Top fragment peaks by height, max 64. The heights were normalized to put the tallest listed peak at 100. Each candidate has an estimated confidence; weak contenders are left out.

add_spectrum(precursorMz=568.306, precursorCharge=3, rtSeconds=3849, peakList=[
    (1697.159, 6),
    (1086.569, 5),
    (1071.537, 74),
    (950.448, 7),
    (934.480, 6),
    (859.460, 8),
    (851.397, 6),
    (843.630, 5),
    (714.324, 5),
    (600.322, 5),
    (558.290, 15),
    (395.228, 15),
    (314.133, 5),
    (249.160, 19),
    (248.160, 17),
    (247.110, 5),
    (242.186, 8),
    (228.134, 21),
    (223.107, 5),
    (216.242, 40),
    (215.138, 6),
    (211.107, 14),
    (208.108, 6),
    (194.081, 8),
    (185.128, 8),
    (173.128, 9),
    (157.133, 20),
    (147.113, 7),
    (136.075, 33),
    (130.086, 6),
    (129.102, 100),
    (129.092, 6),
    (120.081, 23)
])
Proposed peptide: VQYLKPDTSLYFTK [very strong, 99%]
Mods: none
Elemental formula: C81H123N17O23
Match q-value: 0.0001
Order not fixed by the main ion series: V1-Q2, Y3-L4, P6-D7, T8-L10
Explained peaks: 120.081: imm. F; 129.102: y1-H2O; 130.086: y1-NH3; 136.075: imm. Y; 147.113: y1; 211.107: b2-NH3; 228.134: b2; 242.186: LK internal; 248.160: y2; 314.133: PDT internal; 395.228: y3; 558.290: y4; 600.322: y10++; 859.460: y7; 1071.537: y9

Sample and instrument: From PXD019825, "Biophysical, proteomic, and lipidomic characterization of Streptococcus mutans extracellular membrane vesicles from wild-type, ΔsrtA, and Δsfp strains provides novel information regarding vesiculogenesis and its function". Sample organism: Streptococcus mutans serotype C. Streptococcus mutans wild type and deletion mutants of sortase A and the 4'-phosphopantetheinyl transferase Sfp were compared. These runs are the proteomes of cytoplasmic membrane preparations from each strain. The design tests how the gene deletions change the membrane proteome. Experimental condition: material: cytoplasmic membrane; medium: Terleckyj defined medium; genotype: sfp deletion. Enzyme: trypsin. Data were collected on Q Exactive HF.